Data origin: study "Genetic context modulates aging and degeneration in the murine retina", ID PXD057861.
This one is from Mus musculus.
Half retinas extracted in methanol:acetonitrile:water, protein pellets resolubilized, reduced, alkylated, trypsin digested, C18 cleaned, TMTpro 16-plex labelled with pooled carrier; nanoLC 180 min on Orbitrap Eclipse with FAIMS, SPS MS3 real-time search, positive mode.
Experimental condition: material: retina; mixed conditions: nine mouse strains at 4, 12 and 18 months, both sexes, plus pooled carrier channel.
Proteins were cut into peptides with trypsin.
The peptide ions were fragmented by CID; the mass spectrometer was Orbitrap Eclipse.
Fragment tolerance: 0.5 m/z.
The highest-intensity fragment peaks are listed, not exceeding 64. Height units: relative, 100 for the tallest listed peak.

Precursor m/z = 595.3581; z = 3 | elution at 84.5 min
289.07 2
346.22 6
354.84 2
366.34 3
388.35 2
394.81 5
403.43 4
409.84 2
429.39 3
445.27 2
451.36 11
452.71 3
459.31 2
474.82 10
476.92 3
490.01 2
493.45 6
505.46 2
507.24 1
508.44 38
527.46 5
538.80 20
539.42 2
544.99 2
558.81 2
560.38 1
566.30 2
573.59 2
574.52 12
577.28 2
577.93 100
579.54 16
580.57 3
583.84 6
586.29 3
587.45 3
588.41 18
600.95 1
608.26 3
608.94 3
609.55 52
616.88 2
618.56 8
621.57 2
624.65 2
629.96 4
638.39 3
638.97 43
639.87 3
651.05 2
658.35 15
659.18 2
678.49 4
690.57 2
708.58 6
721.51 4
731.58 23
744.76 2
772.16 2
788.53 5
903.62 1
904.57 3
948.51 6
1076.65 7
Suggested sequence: [TMTpro]-SLLIGC[Carbamidomethyl]QVTGK[TMTpro]
Chance of being right: 99%
Monoisotopic mass: 1783.0523 Da | Explained intensity: 58% | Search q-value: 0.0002 | Protein match: ATP-sensitive inward rectifier potassium channel 10 (Kcnj10, Q9JM63) | Protein's organism: Mus musculus | Residues the ladder does not order: S1-L3
Ions assigned: 354.84 = y4^2; 394.81 = b5^2; 451.36 = y1; 474.82 = b6^2; 508.44 = y2; 527.46 = y7^2; 538.80 = b7^2; 579.54 = b8-H2O^2; 583.84 = y8^2; 588.41 = b8^2; 609.55 = y3; 618.56 = b3; 629.96 = b9-H2O^2; 638.97 = b9^2; 658.35 = b10-H2O^2; 690.57 = y4-H2O; 708.58 = y4; 731.58 = b4; 788.53 = b5; 1076.65 = b7